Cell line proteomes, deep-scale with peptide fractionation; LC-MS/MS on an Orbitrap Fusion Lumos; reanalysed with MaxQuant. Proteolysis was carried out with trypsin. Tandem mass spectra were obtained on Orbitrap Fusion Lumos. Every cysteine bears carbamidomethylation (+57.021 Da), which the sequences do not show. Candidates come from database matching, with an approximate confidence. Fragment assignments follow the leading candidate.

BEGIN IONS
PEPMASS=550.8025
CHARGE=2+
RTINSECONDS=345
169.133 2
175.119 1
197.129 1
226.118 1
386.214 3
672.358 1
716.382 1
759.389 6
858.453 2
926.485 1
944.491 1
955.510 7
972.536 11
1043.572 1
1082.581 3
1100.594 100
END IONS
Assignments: y1 +R (175.12) | y4 +PGG (386.21) | y9 (972.54) | y10 +A (1043.57) | b3 +GAP (226.12) | b10 (926.49) | y6-NH3 (672.36) | y7-NH3 (759.39) | y8-NH3 (858.45) | y9-NH3 (955.51) | precursor (1100.59)
Matches:
  GAPVSFRPGGR	0.99
Modified residues: none
Elemental formula: C48H77N17O13
Calculated monoisotopic mass: 1099.5887 Da
Matched intensity: 94%
Bonds covered: 5 of 10
Precursor neutral mass: 1099.590 Da
Residues whose order the peaks leave open: V4-R7, P8-G10